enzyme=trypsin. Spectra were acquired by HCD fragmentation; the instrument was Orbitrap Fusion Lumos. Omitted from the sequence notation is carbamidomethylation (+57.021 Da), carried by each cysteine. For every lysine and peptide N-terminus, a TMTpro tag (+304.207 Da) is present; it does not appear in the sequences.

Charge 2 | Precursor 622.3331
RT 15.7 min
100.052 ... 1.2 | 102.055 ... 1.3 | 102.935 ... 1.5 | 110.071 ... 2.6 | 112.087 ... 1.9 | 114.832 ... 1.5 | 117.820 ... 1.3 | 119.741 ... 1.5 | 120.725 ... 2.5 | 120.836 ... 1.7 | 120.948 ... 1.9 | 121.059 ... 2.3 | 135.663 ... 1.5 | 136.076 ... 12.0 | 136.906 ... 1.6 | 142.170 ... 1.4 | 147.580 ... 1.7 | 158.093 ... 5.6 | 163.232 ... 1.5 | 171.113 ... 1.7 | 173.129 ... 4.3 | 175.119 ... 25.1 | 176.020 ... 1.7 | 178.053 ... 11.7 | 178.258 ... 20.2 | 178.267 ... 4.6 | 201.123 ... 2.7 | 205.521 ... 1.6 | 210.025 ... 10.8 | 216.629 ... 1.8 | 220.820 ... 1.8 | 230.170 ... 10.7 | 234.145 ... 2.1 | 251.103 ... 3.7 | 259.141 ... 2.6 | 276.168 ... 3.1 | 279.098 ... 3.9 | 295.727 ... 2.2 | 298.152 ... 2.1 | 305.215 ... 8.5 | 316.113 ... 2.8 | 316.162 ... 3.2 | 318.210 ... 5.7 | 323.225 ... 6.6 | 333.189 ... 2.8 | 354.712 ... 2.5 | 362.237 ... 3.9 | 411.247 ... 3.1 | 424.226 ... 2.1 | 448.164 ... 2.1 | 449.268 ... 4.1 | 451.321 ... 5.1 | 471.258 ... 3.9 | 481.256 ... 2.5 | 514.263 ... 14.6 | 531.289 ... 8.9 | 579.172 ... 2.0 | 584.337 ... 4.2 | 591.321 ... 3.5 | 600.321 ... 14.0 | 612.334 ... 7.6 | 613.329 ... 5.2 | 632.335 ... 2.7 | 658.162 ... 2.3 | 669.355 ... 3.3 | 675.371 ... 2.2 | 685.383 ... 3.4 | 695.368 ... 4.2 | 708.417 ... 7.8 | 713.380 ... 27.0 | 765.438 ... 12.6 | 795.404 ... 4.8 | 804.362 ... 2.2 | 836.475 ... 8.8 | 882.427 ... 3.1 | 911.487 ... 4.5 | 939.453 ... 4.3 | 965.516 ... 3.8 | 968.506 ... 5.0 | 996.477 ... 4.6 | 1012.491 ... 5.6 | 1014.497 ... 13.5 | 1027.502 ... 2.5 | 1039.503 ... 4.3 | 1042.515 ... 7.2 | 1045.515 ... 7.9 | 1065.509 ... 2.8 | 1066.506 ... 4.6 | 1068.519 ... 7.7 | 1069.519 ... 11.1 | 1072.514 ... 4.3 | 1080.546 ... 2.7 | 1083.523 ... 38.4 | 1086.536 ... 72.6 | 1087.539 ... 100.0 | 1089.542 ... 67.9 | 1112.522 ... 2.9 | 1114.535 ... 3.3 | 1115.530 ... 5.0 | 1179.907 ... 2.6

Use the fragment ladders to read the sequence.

The precursor's neutral mass is 1242.652 Da, given m/z 622.3331 and charge 2+.

The y ladder begins at 19.018 (water plus a proton) and is read from the C-terminus:
y1 175.119: +156.101 = R
y2 276.168: +101.049 = T
y3 333.189: +57.021 = G
y5 531.289: +198.100 = a gap that could be P + T
y6 632.335: +101.046 = T
y7 795.404: +163.069 = Y
y8 882.427: +87.023 = S
Delta (MH+ - last y): 361.23 = G with the terminal +304.21

b ladder from the N-terminus, baseline proton = 1.007:
b1 362.237: +361.230 = G with the terminal +304.21
b2 449.268: +87.031 = S
b3 612.334: +163.066 = Y
b4 713.380: +101.046 = T
b6 911.487: +198.107 = a gap that could be P + T
b7 968.506: +57.019 = G
Subtracting water and the last b ion from MH+: 257.14 = a gap that could be R + T

These singly charged ions give only part of the sequence: GSYT[198.107]GTR.

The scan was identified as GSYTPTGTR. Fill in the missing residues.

198.107 Da is PT, whose residues add up to 198.100.
The peptide's calculated mass is 1242.653 Da.

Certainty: 0.99
Peak annotations:
175.119 y1
276.168 y2
333.189 y3
531.289 y5
632.335 y6
795.404 y7
882.427 y8
362.237 b1
449.268 b2
612.334 b3
713.380 b4
911.487 b6
968.506 b7
158.093 y1-NH3
259.141 y2-NH3
316.162 y3-NH3
514.263 y5-NH3
695.368 b4-H2O
584.337 a3
685.383 a4
613.329 precursor-H2O²⁺
112.087 immonium R-NH3
136.076 immonium Y
305.215 intact tag